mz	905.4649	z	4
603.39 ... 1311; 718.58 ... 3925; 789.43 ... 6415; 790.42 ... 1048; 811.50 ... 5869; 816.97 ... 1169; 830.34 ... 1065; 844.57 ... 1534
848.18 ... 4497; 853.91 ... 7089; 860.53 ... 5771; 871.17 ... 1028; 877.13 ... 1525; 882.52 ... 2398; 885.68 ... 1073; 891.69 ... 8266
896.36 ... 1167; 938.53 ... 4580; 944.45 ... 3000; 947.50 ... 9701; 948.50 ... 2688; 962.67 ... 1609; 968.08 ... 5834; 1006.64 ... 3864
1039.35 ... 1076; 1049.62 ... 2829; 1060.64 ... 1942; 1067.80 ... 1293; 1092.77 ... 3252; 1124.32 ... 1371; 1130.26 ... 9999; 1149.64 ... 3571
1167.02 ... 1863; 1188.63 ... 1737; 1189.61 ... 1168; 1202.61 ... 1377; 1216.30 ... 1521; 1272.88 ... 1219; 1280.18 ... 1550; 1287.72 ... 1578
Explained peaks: [(1130.26, "b32^3"), (947.50, "y9"), (891.69, "b25^3"), (853.91, "b24^3"), (789.43, "y7"), (811.50, "b22^3"), (968.08, "b28^3"), (860.53, "y8"), (718.58, "y6"), (944.45, "b27^3"), (948.50, "y9 13C"), (1060.64, "y10"), (1167.02, "b21^2"), (1188.63, "y12"), (1287.72, "y13"), (1280.18, "b24^2"), (1216.30, "b22^2"), (603.39, "y5"), (1189.61, "y12 13C"), (830.34, "b23^3"), (790.42, "y7 13C")]
Possible sequences:
  VAVEALHENSQKVENKNEIAQVGAISAADEEIGR [0.90]
Elemental formula: C152H252N46O56; Explained intensity: 67%; Bond coverage: 10 of 33; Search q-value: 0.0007; Protein: Chaperonin GroEL (groEL, A6QIM7); Location: 125-158; Order not shown by the fragments: V1-Q21, E30-I32, G33-R34

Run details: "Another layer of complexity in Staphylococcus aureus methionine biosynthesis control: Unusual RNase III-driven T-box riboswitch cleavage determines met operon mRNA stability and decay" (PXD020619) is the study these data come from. The biological source of the sample is Staphylococcus aureus subsp. aureus str. Newman. Experimental condition: strain: Newman; material: cells; medium: chemically defined medium without methionine; treatment: methionine addition after methionine deprivation; dose: 10 mM methionine; time: 60 min after methionine addition; method: Orbitrap Elite, label-free. Proteins were digested with trypsin. Acquired with CID fragmentation. Fragments were measured at unit resolution, so match them within 0.5 m/z.